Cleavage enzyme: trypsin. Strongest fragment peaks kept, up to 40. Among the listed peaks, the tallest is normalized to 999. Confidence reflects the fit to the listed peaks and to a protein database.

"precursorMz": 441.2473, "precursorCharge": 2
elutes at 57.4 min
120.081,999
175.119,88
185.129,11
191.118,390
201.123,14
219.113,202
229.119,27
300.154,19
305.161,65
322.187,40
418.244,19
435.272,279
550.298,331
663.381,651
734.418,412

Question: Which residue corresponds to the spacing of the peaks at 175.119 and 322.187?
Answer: Gap 147.068: phenylalanine (F), residue mass 147.068.

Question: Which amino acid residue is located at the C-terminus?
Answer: Arginine (R)

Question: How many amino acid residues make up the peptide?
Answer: Residues: 7.

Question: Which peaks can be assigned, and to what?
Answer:
y1+ 175.119
y2+ 322.187
y3+ 435.272
y4+ 550.298
y5+ 663.381
y6+ 734.418
b2+ 219.113
y2-NH3+ 305.161
y3-NH3+ 418.244
a2+ 191.118
AL internal 185.129
LD-CO internal 201.123
LD internal 229.119
ALD internal 300.154
immonium F 120.081

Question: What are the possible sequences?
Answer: FALDLFR [confident]

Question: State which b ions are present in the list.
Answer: b2.

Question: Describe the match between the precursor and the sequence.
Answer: The mass error is -0.7 ppm, as the calculated m/z is 441.2476.

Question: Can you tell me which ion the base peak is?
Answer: The ion observed at m/z 120.081 is immonium F. It represents the immonium ion of phenylalanine.